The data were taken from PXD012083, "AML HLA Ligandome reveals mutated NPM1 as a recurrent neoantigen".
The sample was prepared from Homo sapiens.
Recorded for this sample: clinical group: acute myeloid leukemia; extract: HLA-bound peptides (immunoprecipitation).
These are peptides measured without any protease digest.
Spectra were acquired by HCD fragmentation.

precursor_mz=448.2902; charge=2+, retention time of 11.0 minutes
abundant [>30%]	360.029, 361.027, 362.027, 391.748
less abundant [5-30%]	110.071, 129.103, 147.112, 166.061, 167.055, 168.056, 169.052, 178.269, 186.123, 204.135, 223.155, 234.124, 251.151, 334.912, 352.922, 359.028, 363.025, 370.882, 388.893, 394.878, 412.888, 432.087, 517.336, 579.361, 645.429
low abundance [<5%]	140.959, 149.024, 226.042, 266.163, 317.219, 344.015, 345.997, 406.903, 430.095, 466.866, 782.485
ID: IHKSLIGK (secure, 99%)
Mods: none | Chemical formula: C41H74N12O10 | Calculated monoisotopic mass: 894.5651 Da | Mass error: +0.8 ppm | Matched intensity: 28% | Cleavages seen: 6 of 7 | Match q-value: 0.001 | Measured neutral mass: 894.566 Da
Fragment matches: y1 = 147.112; y2 = 204.135; y3 = 317.219; y5 = 517.336; y6 = 645.429; y7 = 782.485; y7++ = 391.748; b2 = 251.151; b5 = 579.361; y1-H2O = 129.103; y2-H2O = 186.123; a2 = 223.155; immonium H = 110.071